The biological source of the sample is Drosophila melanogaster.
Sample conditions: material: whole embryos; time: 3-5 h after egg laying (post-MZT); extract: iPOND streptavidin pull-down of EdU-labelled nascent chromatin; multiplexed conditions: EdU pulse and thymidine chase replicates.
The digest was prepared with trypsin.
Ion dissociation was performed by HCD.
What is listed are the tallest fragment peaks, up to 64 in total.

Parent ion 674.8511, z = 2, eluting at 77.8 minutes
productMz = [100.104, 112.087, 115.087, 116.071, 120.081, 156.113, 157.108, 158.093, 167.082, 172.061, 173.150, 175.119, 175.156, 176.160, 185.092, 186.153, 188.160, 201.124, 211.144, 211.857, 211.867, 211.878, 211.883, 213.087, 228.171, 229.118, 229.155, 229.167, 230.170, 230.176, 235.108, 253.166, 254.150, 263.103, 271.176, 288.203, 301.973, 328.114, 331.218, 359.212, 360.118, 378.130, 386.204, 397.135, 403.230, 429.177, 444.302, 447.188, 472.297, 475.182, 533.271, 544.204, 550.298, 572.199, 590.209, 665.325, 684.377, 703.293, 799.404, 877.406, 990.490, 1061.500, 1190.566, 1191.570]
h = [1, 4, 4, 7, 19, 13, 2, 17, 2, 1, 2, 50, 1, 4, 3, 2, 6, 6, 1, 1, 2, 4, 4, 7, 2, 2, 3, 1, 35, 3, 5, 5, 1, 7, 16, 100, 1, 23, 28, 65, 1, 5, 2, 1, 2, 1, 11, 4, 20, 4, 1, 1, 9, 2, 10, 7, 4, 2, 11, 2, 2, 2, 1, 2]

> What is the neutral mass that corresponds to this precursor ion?
Neutral mass: 1347.688 Da; formula: (m/z − 1.00728) × 2.

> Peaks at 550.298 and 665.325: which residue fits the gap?
Taking the difference yields 115.027, in agreement with aspartate (D), residue mass 115.027.

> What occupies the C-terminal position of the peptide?
It is arginine (R).

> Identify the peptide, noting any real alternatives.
{"(+229.16)-EIPDDFDLR": "very strong, 99%"}

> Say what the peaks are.
- 112.087: immonium R-NH3
- 120.081: immonium F
- 157.108: y1-H2O
- 158.093: y1-NH3
- 175.119: y1
- 185.092: int. PD-CO
- 201.124: int. DL-CO
- 211.144: int. IP
- 213.087: int. PD
- 229.118: int. DL
- 230.170: tag ion
- 235.108: int. DF-CO
- 263.103: int. DF
- 271.176: y2-NH3
- 288.203: y2
- 328.114: int. PDD
- 331.218: a1
- 359.212: b1
- 378.130: int. DDF
- 386.204: y3-NH3
- 403.230: y3
- 444.302: a2
- 472.297: b2
- 475.182: int. PDDF
- 533.271: y4-NH3
- 550.298: y4
- 590.209: int. PDDFD
- 665.325: y5
- 684.377: b4
- 703.293: int. PDDFDL
- 799.404: b5
- 877.406: y7
- 990.490: y8
- 1061.500: b7